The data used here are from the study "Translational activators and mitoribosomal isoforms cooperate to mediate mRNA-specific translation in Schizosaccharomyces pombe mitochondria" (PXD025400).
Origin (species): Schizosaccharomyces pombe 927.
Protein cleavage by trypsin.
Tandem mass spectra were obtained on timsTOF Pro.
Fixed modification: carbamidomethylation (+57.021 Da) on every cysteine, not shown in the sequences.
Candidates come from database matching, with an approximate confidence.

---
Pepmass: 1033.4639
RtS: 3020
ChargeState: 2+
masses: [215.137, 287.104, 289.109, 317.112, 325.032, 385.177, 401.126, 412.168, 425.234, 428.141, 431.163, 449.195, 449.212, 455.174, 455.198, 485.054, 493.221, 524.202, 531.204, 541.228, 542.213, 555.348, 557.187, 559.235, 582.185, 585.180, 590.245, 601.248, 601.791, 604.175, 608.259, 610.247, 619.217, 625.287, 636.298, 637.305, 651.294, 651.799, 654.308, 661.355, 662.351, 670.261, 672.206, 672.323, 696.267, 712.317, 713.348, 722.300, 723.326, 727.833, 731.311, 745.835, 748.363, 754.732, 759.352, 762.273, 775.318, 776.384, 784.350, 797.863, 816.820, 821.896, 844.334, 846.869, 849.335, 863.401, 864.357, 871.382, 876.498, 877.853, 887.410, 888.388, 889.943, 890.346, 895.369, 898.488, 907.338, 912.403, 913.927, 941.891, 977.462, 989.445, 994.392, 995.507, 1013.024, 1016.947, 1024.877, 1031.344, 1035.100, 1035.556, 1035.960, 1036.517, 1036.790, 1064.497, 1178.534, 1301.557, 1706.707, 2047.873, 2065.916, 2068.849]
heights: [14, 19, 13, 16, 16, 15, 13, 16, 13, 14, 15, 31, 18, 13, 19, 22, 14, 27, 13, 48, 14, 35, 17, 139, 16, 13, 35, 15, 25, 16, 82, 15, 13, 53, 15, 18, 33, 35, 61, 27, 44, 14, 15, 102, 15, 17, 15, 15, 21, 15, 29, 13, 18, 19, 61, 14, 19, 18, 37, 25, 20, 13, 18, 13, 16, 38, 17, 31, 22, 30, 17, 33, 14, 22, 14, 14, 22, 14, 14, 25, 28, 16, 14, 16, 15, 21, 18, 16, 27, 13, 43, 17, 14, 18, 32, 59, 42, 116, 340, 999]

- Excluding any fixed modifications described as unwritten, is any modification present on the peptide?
  No, there is none to report.

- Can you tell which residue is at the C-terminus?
  Lysine [K].

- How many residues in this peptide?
  Its length is 19 residues.

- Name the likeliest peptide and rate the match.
  1. EIDNSLSENSNSDSENLAK (almost certain)

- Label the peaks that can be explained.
  661.355 is y6 | 776.384 is y7 | 863.401 is y8 | 977.462 is y9 | 1064.497 is y10 | 1178.534 is y11 | 797.863 is y15^2+ | 912.403 is y17^2+ | 559.235 is b5 | 672.323 is b6 | 759.352 is b7 | 888.388 is b8 | 745.835 is y14-17^2+ | 455.174 is b4-17 | 541.228 is b5-18 | 542.213 is b5-17 | 654.308 is b6-18 | 871.382 is b8-17 | 215.137 is a2 | 2065.916 is prec

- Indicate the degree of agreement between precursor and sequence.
  Expected m/z 1033.4615; deviation +2.4 ppm.

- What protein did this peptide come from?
  Probable fructose-2,6-bisphosphatase C732.02c (SPAC732.02c, Q9URZ7), residues 47 to 65.

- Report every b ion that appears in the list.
  b5, b6, b7 and b8.